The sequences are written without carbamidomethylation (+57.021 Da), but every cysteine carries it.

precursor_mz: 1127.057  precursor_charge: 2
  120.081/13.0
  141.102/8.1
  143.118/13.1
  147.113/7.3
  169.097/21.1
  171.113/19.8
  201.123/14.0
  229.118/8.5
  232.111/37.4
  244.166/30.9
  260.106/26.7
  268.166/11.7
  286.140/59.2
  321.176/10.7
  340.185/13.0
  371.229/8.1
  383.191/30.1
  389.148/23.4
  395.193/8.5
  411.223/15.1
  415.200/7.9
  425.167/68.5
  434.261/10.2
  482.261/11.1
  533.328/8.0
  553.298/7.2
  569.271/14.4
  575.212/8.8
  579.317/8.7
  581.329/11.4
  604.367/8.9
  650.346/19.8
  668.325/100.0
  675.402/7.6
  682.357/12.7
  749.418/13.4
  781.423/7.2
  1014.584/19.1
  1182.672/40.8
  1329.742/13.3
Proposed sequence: GLDIPAVDWIVQYDPPDDPK
P(correct): 90%
Modifications: none | Chemical formula: C104H153N23O33 | Matched intensity: 48% | Backbone bonds with an ion: 5 of 19
Marked peaks:
y1	147.113
y2	244.166
y6	668.325
b2	171.113
b3	286.140
a2	143.118
int. PAV	268.166
int. PAVD	383.191
int. DWI	415.200
int. DPPD	425.167
int. PAVDW	569.271
int. PAVDWI	682.357

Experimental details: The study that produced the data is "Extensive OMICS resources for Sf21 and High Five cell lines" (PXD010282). Species in the dataset: Spodoptera frugiperda and Trichoplusia ni. Protein cleavage by trypsin. These are deconvoluted peaks, so an ion of higher charge, the precursor included, can appear at its 1+ m/z.